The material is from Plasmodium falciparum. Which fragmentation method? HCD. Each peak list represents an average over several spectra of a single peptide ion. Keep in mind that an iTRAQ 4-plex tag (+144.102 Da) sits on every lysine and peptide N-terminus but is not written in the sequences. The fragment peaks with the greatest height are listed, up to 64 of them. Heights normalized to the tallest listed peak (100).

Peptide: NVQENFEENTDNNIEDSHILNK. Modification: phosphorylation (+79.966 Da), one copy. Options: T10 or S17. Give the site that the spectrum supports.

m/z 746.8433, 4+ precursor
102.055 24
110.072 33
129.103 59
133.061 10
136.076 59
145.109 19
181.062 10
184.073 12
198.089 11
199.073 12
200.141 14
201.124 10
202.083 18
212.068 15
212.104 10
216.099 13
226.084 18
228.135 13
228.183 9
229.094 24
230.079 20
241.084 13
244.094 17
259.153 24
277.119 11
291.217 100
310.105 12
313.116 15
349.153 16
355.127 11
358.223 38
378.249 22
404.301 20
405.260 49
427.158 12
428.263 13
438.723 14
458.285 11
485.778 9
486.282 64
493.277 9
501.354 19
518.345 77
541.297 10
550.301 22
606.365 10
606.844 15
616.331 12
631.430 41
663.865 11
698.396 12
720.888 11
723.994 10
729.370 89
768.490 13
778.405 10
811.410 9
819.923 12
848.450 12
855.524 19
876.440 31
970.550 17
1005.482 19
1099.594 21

Supporting ion data: y8++ at 550.301, y6+ at 855.524 and y8+ at 1099.594. Fit: T10, not S17. The answer is T10, corresponding to NVQENFEENT[+79.9663]DNNIEDSHILNK.

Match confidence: near certain
Labelled peaks:
ion	m/z
imm. E	102.055
imm. H	110.072
whole tag	145.109
int(VQ-CO)	200.141
int(DN-CO)	202.083
int(EN-CO)	216.099
int(EN-H2O)	226.084
int(VQ)	228.135
int(NN)	229.094
int(DN)	230.079
int(EN)	244.094
b1+	259.153
int(FE)	277.119
y1+	291.217
b2+	358.223
y2+	405.260
y6++	428.263
a3+	458.285
y7++	485.778
b3+	486.282
y3+	518.345
y8-H2O++	541.297
y8++	550.301
y9++	606.844
y4+	631.430
y10++	663.865
y11++	720.888
b5+	729.370
y5+	768.490
y12++	778.405
y13-H3PO4++	819.923
a6+	848.450
y6+	855.524
b6+	876.440
y7+	970.550
b7+	1005.482
y8+	1099.594